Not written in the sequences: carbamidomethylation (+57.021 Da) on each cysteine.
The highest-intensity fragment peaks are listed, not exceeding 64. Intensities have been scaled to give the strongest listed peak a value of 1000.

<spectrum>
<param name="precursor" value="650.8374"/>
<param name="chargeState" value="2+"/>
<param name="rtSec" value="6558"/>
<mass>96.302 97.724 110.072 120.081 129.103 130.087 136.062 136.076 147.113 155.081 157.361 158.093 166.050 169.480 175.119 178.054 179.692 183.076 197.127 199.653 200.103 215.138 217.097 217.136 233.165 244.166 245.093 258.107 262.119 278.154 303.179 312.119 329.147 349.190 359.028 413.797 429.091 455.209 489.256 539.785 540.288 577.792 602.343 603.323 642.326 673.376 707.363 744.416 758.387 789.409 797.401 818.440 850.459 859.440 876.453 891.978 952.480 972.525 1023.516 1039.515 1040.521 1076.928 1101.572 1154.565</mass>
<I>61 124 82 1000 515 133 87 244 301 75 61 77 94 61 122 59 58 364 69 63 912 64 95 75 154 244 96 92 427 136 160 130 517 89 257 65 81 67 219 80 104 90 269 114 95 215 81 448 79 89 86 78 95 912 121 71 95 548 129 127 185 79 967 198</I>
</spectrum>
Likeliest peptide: AQEIDAALWGAR
Match confidence: confident
Modifications: none
Elemental formula: C57H89N17O18
Calculated mass: 1299.6571 Da
Mass error: +2.4 ppm
Explained intensity: 47%
Measured neutral mass: 1299.660 Da
Residues the ladder does not order: A1-Q2, G10-A11
Ion assignments:
  158.093 y1-17
  175.119 y1
  183.076 b2-17
  200.103 b2
  258.107 internal QE
  303.179 y3
  312.119 b3-17
  329.147 b3
  489.256 y4
  602.343 y5
  642.326 parent-17^2+
  673.376 y6
  744.416 y7
  859.440 y8
  972.525 y9
  1101.572 y10

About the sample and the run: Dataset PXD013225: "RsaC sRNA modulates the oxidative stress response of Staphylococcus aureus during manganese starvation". The sample under study is from Staphylococcus aureus. Sample conditions: material: cytoplasmic proteins; method: label-free nanoLC-MS/MS. The peptides come from proteins digested with trypsin.